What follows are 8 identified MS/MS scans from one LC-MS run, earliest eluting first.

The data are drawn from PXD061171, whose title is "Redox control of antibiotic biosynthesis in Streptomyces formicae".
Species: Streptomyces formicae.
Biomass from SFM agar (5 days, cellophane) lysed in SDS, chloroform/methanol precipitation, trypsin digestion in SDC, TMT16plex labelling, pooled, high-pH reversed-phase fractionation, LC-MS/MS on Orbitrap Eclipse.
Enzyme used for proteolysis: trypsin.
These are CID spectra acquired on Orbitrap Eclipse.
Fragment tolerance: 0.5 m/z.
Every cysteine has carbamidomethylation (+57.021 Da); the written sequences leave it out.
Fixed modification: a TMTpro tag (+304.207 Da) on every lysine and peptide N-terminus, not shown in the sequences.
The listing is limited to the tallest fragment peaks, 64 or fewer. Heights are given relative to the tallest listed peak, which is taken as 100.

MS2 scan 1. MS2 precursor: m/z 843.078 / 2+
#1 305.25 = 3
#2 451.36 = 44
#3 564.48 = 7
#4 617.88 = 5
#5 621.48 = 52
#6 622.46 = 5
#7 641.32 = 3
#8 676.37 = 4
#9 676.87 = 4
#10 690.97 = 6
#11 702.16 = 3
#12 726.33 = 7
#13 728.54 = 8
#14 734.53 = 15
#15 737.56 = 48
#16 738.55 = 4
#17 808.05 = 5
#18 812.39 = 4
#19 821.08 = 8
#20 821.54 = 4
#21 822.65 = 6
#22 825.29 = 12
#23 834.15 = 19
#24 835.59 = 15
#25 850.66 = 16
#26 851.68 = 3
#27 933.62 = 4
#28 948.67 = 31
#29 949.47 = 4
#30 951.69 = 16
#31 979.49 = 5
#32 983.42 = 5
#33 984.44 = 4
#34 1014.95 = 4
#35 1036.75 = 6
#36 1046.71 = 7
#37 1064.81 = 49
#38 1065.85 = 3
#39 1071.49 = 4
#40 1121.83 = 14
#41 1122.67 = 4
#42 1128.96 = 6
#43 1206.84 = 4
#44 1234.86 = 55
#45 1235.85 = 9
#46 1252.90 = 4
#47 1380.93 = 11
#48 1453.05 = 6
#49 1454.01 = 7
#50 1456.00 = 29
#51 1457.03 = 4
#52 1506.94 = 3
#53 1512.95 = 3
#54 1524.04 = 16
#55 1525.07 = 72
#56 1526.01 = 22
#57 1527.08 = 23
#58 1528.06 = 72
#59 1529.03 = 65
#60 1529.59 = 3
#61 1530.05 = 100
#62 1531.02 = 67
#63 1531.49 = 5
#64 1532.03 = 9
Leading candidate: KITIGIK
Est. probability: 99%
Explained intensity: 41%
Cleavages seen: 6 of 6
Order not fixed by the main ion series: none
Marked peaks: 451.36 is y1, 564.48 is y2, 621.48 is y3, 622.46 is y3+i, 734.53 is y4, 737.56 is b1, 738.55 is b1+i, 822.65 is a2, 834.15 is precursor-H2O²⁺, 835.59 is y5, 850.66 is b2, 851.68 is b2+i, 933.62 is b3-H2O, 948.67 is y6, 951.69 is b3, 1036.75 is a4, 1046.71 is b4-H2O, 1064.81 is b4, 1065.85 is b4+i, 1121.83 is b5, 1122.67 is b5+i, 1206.84 is a6, 1234.86 is b6, 1235.85 is b6+i

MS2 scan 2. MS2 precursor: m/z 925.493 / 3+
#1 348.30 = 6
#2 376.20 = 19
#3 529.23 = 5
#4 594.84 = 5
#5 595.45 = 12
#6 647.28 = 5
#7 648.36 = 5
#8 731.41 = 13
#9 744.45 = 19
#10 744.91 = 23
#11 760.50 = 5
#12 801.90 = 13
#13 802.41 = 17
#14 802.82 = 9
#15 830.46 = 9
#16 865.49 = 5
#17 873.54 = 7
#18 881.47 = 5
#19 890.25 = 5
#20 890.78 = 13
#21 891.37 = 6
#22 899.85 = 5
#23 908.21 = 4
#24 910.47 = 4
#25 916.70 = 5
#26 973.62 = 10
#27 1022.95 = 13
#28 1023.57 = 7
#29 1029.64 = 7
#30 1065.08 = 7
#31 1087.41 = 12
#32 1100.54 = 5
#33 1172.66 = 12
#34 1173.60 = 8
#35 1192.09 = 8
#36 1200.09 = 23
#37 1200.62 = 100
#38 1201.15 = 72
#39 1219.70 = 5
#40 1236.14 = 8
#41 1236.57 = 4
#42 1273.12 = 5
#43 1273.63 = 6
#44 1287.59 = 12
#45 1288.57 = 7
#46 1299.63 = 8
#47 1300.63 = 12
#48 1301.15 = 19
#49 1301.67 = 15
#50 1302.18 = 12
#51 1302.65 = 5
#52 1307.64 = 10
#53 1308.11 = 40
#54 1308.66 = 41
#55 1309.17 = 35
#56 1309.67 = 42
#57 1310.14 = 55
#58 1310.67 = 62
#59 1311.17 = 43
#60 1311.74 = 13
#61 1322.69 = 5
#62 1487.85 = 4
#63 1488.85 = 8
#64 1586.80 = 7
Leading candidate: APEEVNLDDVAEAAGVSRPLVYR
Est. probability: 90%
Explained intensity: 24%
Cleavages seen: 10 of 22
Taxon: Streptomyces formicae
Order not fixed by the main ion series: P2-E3, N6-D8, V10-E12, A13-V16, S17-R18, P19-Y22
Marked peaks: 348.30 is a1, 376.20 is b1, 594.84 is y11²⁺, 647.28 is y5, 731.41 is b4, 744.91 is y14²⁺, 801.90 is y15²⁺, 830.46 is b5, 873.54 is y7-NH3, 890.78 is y7, 1022.95 is y19²⁺, 1087.41 is y20²⁺, 1100.54 is y10-NH3, 1172.66 is b8, 1173.60 is b8+i, 1200.09 is y22²⁺, 1287.59 is b9, 1288.57 is b9+i, 1299.63 is y12-H2O, 1301.15 is b22²⁺, 1487.85 is y14, 1586.80 is b12

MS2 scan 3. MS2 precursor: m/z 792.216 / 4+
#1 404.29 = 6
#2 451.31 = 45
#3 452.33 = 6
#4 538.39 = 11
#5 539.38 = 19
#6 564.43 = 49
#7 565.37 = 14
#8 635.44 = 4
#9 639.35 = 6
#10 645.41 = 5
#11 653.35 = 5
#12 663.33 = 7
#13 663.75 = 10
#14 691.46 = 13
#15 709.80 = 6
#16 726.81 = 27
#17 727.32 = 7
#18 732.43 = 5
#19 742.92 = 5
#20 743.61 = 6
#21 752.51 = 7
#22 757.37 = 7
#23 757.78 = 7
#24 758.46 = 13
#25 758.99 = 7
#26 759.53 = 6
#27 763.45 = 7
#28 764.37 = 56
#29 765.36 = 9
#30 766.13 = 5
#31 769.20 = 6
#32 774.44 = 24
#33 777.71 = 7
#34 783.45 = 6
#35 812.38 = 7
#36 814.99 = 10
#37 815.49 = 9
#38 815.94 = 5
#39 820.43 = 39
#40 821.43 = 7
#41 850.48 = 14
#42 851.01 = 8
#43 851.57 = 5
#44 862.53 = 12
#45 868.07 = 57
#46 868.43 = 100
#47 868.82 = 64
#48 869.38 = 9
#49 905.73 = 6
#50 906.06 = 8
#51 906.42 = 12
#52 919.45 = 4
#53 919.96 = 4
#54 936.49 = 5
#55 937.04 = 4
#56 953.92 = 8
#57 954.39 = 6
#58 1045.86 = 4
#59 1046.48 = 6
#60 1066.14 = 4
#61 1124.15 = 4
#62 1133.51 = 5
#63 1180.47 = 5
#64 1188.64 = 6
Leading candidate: VVAAKPDLILAGDMQDEQVLK
Est. probability: 99%
Explained intensity: 24%
Cleavages seen: 8 of 20
Taxon: Streptomyces formicae
Order not fixed by the main ion series: V2-K5, P6-I9, G12-Q15, D16-V19
Marked peaks: 404.29 is b1, 451.31 is y1, 452.33 is y1+i, 539.38 is b5²⁺, 564.43 is y2, 565.37 is y2+i, 758.46 is b9²⁺, 774.44 is y4-NH3, 814.99 is b10²⁺, 850.48 is b11²⁺, 1066.14 is b15²⁺

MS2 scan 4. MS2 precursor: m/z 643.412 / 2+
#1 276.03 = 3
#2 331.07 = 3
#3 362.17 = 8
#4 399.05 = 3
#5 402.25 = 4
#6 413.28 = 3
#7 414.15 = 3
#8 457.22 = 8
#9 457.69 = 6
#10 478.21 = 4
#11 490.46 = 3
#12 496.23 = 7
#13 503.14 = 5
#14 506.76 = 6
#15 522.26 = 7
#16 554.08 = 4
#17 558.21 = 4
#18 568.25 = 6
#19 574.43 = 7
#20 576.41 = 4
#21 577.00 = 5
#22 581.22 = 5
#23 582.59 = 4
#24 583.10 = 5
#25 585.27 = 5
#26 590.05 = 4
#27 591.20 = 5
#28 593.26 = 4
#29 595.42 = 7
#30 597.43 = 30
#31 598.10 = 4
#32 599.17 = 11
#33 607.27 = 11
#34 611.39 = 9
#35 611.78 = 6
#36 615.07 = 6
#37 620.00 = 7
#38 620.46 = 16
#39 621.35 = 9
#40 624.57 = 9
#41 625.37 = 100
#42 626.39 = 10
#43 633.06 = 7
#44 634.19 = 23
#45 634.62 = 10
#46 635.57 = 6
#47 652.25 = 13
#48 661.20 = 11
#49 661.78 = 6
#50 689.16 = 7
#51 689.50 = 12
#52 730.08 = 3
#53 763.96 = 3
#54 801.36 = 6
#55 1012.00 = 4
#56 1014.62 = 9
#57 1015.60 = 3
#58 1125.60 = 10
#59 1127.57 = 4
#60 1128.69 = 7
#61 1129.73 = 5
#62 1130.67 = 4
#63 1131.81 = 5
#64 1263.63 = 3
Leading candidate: GLVDVLIPR
Est. probability: 90%
Explained intensity: 19%
Cleavages seen: 4 of 8
Taxon: Streptomyces formicae
Order not fixed by the main ion series: L2-V3, V5-I7, P8-R9
Marked peaks: 362.17 is b1, 457.22 is b2-H2O, 574.43 is b3, 597.43 is y5, 634.19 is precursor-H2O²⁺, 689.50 is b4, 1014.62 is b7, 1015.60 is b7+i

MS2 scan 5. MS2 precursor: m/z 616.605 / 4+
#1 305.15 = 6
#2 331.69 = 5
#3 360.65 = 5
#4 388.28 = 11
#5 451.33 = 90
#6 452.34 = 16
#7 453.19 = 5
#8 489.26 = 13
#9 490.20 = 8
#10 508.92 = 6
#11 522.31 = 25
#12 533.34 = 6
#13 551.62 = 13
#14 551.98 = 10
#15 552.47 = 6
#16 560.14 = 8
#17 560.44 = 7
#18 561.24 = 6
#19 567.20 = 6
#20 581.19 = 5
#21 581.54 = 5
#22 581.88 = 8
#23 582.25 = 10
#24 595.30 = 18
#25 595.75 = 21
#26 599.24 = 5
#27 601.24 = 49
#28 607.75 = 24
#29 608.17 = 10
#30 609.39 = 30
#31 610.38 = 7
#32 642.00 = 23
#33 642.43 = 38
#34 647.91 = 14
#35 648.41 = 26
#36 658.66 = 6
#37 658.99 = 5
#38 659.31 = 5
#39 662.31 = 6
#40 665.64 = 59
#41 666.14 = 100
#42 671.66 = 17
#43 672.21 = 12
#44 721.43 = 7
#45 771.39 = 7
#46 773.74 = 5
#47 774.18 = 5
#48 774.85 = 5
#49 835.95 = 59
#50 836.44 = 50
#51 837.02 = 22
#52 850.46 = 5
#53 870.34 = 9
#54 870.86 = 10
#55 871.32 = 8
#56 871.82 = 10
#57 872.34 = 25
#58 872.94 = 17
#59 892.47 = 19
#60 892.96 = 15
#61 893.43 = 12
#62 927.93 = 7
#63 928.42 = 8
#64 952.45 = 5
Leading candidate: ETAGIEIVSHVTELASAK
Est. probability: 90%
Explained intensity: 26%
Cleavages seen: 5 of 17
Taxon: Streptomyces formicae
Order not fixed by the main ion series: E1-G4, I5-E13, L14-A15
Marked peaks: 451.33 is y1, 452.34 is y1+i, 522.31 is y2, 601.24 is y14³⁺, 609.39 is y3, 610.38 is y3+i, 835.95 is b13²⁺

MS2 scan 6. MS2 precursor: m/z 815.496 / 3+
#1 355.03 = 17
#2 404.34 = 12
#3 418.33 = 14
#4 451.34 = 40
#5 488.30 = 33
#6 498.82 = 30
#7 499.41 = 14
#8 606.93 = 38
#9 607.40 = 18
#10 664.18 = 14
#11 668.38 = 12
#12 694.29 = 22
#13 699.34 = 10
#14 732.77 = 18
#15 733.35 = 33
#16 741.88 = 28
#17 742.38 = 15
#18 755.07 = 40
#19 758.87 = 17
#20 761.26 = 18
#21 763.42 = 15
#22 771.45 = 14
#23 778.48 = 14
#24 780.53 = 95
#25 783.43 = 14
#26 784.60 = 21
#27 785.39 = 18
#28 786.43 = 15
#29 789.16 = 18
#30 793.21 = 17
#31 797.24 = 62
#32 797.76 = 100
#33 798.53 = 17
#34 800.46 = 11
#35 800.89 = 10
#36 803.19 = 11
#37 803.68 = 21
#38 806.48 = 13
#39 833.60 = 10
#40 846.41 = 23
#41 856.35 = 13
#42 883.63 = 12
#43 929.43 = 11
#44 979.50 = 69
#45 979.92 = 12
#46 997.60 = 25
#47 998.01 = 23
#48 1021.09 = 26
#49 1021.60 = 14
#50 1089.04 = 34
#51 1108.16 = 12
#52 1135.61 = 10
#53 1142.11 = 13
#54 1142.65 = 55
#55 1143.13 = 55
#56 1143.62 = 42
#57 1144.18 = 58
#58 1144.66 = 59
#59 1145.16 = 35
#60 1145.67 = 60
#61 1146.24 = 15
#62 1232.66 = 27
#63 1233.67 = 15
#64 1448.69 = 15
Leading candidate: VTEVLGTLDTDLKK
Est. probability: 99%
Explained intensity: 20%
Cleavages seen: 8 of 13
Taxon: Streptomyces formicae
Order not fixed by the main ion series: T2-V4, T7-D9, T10-D11
Marked peaks: 404.34 is b1, 451.34 is y1, 498.82 is y3²⁺, 606.93 is y5²⁺, 733.35 is b4, 771.45 is y8²⁺, 800.46 is y9²⁺, 846.41 is b5, 856.35 is y10²⁺, 883.63 is y2, 997.60 is b13²⁺, 1021.09 is y13²⁺, 1232.66 is b9, 1233.67 is b9+i, 1448.69 is b11

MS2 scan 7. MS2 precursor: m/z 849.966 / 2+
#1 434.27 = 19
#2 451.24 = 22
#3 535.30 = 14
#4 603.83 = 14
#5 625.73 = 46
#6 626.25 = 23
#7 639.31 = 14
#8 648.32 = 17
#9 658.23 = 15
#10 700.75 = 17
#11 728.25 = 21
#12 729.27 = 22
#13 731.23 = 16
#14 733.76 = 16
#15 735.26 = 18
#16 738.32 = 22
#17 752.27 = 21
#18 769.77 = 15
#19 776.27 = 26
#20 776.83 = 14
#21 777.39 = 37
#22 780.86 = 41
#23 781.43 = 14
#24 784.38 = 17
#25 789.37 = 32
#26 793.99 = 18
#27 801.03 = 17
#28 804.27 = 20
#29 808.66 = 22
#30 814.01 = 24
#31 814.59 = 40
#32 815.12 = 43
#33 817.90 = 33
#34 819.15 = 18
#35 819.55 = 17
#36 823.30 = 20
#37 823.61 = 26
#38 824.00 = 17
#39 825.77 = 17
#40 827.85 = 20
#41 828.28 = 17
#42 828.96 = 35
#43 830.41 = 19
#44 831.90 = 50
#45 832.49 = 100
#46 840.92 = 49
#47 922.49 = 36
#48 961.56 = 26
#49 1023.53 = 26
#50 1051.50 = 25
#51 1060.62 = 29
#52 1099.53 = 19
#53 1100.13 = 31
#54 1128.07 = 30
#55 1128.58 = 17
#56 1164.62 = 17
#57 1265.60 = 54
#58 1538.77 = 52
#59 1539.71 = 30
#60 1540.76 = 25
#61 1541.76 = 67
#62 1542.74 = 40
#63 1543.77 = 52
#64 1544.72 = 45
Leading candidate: ETLEALVTESFR
Est. probability: 95%
Explained intensity: 21%
Cleavages seen: 6 of 11
Order not fixed by the main ion series: A5-L6, T8-R12
Marked peaks: 434.27 is b1, 535.30 is b2, 639.31 is y5, 648.32 is b3, 738.32 is y6, 777.39 is b4, 830.41 is b5-H2O, 840.92 is precursor-H2O²⁺, 922.49 is y8, 961.56 is b6, 1051.50 is y9, 1060.62 is b7, 1164.62 is y10, 1265.60 is y11

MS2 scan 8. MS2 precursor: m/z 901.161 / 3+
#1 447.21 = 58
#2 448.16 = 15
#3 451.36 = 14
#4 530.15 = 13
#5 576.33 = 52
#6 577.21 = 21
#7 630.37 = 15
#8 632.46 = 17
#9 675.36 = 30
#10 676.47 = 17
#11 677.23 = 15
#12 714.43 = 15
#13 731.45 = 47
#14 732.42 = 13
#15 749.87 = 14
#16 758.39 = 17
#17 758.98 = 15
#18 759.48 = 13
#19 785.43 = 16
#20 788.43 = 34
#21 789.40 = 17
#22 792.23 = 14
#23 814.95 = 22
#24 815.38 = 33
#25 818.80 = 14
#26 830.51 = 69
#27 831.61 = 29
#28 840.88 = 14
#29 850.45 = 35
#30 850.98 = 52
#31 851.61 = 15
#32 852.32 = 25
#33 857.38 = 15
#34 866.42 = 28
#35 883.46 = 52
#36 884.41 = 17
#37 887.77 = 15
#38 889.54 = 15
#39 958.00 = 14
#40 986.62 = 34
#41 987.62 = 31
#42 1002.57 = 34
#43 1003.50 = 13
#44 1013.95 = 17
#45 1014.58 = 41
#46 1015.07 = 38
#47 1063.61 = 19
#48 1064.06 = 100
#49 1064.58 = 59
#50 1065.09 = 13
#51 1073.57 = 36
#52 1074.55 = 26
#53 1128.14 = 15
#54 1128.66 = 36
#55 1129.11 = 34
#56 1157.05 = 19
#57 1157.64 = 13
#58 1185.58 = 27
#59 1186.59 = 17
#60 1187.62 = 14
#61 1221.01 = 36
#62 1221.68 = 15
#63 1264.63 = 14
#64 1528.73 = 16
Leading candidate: DVLVVGVGNTGAEIAVDLVEGGASR
Est. probability: 99%
Explained intensity: 52%
Cleavages seen: 13 of 24
Taxon: Streptomyces formicae
Order not fixed by the main ion series: D1-L3, G6-V7, G8-N9, T10-E13, V16-D17, G21-A23, S24-R25
Marked peaks: 447.21 is y5, 448.16 is y5+i, 576.33 is y6, 577.21 is y6+i, 632.46 is b3, 675.36 is y7, 676.47 is y7+i, 731.45 is b4, 732.42 is b4+i, 758.39 is b13²⁺, 788.43 is y8, 789.40 is y8+i, 815.38 is b14²⁺, 830.51 is b5, 831.61 is b5+i, 850.98 is b15²⁺, 958.00 is b17²⁺, 986.62 is b7, 1002.57 is y10, 1003.50 is y10+i, 1013.95 is b18²⁺, 1064.06 is b19²⁺, 1073.57 is y11, 1074.55 is y11+i, 1128.14 is b20²⁺, 1157.64 is b9, 1221.01 is b23²⁺